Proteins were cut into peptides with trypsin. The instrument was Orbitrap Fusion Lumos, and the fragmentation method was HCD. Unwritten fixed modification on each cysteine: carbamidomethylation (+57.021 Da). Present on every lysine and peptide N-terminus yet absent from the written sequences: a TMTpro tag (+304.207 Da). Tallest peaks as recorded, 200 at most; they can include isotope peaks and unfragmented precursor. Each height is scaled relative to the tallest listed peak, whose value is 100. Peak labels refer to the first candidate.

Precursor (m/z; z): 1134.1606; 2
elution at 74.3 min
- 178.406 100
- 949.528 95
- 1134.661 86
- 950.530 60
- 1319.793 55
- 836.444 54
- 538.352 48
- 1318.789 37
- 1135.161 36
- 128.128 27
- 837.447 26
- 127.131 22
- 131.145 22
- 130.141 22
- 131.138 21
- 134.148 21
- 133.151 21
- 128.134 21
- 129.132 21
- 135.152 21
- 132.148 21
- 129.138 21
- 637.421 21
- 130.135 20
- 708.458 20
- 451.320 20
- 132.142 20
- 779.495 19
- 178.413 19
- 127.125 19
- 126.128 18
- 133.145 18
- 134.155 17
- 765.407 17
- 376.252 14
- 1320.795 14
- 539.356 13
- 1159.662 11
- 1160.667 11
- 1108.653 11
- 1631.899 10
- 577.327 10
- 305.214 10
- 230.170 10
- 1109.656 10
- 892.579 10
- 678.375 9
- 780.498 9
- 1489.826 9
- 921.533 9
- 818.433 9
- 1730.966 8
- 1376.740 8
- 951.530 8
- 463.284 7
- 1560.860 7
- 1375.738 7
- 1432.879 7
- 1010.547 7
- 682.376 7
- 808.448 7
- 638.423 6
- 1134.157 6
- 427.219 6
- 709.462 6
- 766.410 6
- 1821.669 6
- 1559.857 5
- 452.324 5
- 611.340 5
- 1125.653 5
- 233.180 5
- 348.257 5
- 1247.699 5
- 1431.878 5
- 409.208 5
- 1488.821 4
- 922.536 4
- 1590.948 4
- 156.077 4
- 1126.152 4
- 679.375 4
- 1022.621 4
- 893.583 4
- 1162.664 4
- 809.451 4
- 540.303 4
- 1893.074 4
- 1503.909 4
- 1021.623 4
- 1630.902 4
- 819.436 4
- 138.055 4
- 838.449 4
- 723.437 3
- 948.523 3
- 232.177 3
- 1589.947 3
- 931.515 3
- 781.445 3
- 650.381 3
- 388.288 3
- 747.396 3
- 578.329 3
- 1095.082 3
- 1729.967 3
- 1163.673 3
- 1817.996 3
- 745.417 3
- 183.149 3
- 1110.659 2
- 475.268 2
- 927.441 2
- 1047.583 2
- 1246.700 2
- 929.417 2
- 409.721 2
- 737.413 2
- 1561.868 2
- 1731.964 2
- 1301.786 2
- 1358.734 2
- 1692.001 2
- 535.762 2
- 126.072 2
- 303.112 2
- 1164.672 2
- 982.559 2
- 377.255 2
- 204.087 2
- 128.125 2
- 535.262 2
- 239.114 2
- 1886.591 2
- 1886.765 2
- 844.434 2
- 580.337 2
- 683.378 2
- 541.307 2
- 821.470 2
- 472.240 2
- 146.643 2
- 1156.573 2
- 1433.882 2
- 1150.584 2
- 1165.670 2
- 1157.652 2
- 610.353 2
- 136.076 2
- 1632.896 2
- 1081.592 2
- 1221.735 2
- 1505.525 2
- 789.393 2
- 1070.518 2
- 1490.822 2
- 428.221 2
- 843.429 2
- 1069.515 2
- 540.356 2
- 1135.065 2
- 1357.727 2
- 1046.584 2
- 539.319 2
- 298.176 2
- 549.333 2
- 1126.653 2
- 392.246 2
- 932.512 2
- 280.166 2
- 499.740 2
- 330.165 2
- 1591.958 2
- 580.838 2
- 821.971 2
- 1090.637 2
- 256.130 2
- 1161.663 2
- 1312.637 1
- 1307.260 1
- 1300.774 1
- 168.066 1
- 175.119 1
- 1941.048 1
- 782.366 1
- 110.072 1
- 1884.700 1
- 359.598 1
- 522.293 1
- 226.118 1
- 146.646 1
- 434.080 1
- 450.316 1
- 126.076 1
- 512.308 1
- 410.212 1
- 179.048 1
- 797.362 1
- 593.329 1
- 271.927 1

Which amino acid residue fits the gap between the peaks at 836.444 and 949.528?
Peak-to-peak difference 113.084; matches leucine or isoleucine (L/I), residue mass 113.084.

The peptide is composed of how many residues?
17 residues.

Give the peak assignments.
* 451.320 = y1 +K
* 538.352 = y2 +S
* 637.421 = y3 +V
* 708.458 = y4 +A
* 779.495 = y5 +A
* 892.579 = y6 +I
* 1021.623 = y7 +E
* 1108.653 = y8 +S
* 1221.735 = y9 +I
* 1318.789 = y10 +P
* 1431.878 = y11 +L
* 1589.947 = y13 +SA
* 376.252 = b1 +A
* 463.284 = b2 +S
* 577.327 = b3 +N
* 678.375 = b4 +T
* 765.407 = b5 +S
* 836.444 = b6 +A
* 949.528 = b7 +L
* 1046.584 = b8 +P
* 1159.662 = b9 +I
* 1246.700 = b10 +S
* 1375.738 = b11 +E
* 1488.821 = b12 +I
* 1559.857 = b13 +A
* 1630.902 = b14 +A
* 1729.967 = b15 +V
* 1090.637 = y8-H2O
* 1300.774 = y10-H2O
* 747.396 = b5-H2O
* 818.433 = b6-H2O
* 931.515 = b7-H2O
* 1357.727 = b11-H2O
* 348.257 = a1
* 549.333 = a3
* 650.381 = a4
* 737.413 = a5
* 808.448 = a6
* 921.533 = a7
* 1125.653 = precursor-NH3++
* 1134.157 = precursor++
* 280.166 = int(PIS-H2O)
* 298.176 = int(PIS)
* 330.165 = int(ISE)
* 427.219 = int(PISE)
* 540.303 = int(PISEI)
* 611.340 = int(PISEIA)
* 305.214 = whole tag
* 126.128 = reporter ion
* 127.125 = reporter ion
* 127.131 = reporter ion
* 128.125 = reporter ion
* 128.128 = reporter ion
* 128.134 = reporter ion
* 129.132 = reporter ion
* 129.138 = reporter ion
* 130.135 = reporter ion
* 130.141 = reporter ion
* 131.138 = reporter ion
* 131.145 = reporter ion
* 132.142 = reporter ion
* 132.148 = reporter ion
* 133.145 = reporter ion
* 133.151 = reporter ion
* 134.148 = reporter ion
* 134.155 = reporter ion
* 135.152 = reporter ion
* 377.255 = b1 isotope
* 428.221 = int(PISE) isotope
* 452.324 = y1 isotope
* 539.356 = y2 isotope
* 540.356 = y2 2nd isotope
* 541.307 = int(PISEI) isotope
* 578.329 = b3 isotope
* 638.423 = y3 isotope
* 679.375 = b4 isotope
* 709.462 = y4 isotope
* 766.410 = b5 isotope
* 780.498 = y5 isotope
* 809.451 = a6 isotope
* 819.436 = b6-H2O isotope
* 837.447 = b6 isotope
* 838.449 = b6 2nd isotope
* 893.583 = y6 isotope
* 922.536 = a7 isotope
* 932.512 = b7-H2O isotope
* 950.530 = b7 isotope
* 951.530 = b7 2nd isotope
* 1022.621 = y7 isotope
* 1109.656 = y8 isotope
* 1110.659 = y8 2nd isotope
* 1126.152 = precursor-NH3++ isotope
* 1126.653 = precursor-NH3++ 2nd isotope
* 1160.667 = b9 isotope
* 1161.663 = b9 2nd isotope
* 1301.786 = y10-H2O isotope
* 1319.793 = y10 isotope
* 1320.795 = y10 2nd isotope
* 1358.734 = b11-H2O isotope
* 1376.740 = b11 isotope
* 1432.879 = y11 isotope
* 1433.882 = y11 2nd isotope
* 1560.860 = b13 isotope
* 1561.868 = b13 2nd isotope
* 1590.948 = y13 isotope
* 1591.958 = y13 2nd isotope

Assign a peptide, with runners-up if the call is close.
ASNTSALPISEIAAVSK
Est. probability: 0.99

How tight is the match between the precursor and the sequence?
Theoretical m/z 1134.1588; mass error +1.6 ppm.

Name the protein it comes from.
Trifunctional enzyme subunit alpha, mitochondrial (HADHA, P40939), residues 473 to 489.

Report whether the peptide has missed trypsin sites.
There are none.

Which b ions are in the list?
b1, b2, b3, b4, b5, b6, b7, b8, b9, b10, b11, b12, b13, b14 and b15.